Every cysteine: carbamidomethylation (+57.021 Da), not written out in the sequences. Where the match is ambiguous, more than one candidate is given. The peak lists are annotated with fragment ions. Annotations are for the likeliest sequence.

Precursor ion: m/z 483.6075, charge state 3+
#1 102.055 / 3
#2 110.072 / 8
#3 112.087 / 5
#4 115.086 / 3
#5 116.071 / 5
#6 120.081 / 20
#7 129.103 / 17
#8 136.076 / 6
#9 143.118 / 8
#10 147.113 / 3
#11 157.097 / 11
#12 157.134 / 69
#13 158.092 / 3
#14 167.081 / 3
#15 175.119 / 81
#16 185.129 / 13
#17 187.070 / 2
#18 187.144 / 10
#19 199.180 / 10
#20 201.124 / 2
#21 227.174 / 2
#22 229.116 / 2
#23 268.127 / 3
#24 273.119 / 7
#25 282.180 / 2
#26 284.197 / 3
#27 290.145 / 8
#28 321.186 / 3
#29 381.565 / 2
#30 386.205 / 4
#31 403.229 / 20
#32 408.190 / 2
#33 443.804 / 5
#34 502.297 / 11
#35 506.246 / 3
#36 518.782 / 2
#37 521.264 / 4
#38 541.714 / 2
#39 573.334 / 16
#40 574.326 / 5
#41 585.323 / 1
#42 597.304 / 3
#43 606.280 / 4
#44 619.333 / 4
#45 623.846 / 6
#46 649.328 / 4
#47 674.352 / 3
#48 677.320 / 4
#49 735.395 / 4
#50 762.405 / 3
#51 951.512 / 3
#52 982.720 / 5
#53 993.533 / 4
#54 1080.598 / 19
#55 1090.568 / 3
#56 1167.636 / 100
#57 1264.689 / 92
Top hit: unassigned
Observed mass: 1447.801 Da

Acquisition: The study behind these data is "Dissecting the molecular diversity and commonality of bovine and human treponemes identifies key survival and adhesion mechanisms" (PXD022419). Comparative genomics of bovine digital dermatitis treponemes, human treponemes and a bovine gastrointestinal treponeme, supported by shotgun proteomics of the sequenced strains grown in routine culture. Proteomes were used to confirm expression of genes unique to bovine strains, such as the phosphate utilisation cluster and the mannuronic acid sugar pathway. Conditions of this sample: material: cell pellet. Enzyme: trypsin. Instrument = Q Exactive.